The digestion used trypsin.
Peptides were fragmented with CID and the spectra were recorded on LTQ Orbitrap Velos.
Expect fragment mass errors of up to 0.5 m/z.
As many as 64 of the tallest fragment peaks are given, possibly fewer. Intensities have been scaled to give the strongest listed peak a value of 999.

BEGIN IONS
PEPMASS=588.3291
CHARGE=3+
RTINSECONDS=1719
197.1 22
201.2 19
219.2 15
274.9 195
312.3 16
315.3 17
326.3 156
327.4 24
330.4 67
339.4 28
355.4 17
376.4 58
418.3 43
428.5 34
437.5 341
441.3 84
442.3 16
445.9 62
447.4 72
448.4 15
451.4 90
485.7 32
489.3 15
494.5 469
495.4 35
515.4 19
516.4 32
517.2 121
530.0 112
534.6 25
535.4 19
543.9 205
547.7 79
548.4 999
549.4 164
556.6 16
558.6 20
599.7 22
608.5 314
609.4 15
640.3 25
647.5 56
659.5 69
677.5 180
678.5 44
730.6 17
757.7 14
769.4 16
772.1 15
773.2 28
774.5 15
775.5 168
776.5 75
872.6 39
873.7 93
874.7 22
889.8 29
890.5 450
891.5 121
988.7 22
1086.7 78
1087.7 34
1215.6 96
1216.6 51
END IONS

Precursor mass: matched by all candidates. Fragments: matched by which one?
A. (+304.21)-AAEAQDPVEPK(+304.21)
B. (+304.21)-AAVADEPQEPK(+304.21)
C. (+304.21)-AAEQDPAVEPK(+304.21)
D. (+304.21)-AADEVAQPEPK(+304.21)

A fits best. Count of matched b and y ions: 17 for A, 11 for B, 11 for C and 10 for D.

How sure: 99%
Interpreted peaks: 548.4 is y2+; 494.5 is b7++; 890.5 is b6+; 437.5 is y5++; 608.5 is b9++; 543.9 is b8++; 274.9 is y2++; 677.5 is y3+; 775.5 is b5+; 549.4 is y2+ 13C; 891.5 is b6+ 13C; 1215.6 is b9+; 873.7 is y5+; 451.4 is y1+; 1086.7 is b8+; 447.4 is b2+; 445.9 is b6++; 376.4 is b1+; 647.5 is b4+; 1216.6 is b9+ 13C; 678.5 is y3+ 13C; 872.6 is b6-H2O+; 428.5 is y5-H2O++; 1087.7 is b8+ 13C; 339.4 is y3++; 988.7 is y6+; 874.7 is y5+ 13C; 448.4 is b2+ 13C